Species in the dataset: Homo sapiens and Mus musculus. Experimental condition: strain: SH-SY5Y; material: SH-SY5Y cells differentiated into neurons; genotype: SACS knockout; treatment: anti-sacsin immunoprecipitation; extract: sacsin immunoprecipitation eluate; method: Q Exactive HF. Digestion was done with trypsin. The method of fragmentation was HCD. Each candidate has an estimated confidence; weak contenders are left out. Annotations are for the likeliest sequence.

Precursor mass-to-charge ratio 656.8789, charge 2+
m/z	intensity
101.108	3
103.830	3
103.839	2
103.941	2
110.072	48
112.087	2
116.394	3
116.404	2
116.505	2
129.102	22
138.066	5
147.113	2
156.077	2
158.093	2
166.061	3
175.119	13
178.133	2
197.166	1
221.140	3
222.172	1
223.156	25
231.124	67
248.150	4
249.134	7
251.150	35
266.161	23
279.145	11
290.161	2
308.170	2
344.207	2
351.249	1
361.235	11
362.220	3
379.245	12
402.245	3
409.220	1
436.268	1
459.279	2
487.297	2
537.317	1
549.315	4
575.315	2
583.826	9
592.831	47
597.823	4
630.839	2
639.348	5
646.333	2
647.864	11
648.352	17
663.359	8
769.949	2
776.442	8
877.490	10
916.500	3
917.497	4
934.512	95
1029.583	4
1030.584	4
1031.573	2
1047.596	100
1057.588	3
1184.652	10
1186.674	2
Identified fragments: y10 1047.596, y9 934.512, immonium H 110.072, y11^2 592.831, int. HL 251.150, int. HL-28 223.156, b2 266.161, y1 175.119, b3 379.245, b3-18 361.235, y8 877.490, y11 1184.652, y11-18^2 583.826, y6 663.359, y7 776.442, b2-17 249.134, b2-18 248.150, y5 549.315, y10-18 13C 1030.584, y9-18 13C 917.497, y10-18 1029.583, y9-18 916.500, y4 402.245, b3-17 362.220, a1 101.108, y6-17 646.333, immonium R-17 112.087, int. HLG 308.170, y1-17 158.093, int. HLGT 409.220, b5 537.317, a3 351.249, b4 436.268
Peptide matches:
1. KHLGTLNFGGIR: near certain
Modifications: none; Calculated mass: 1311.7412 Da; Precursor mass error: +1.6 ppm; Bond coverage: 9 of 11; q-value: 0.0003; Observed mass: 1311.743 Da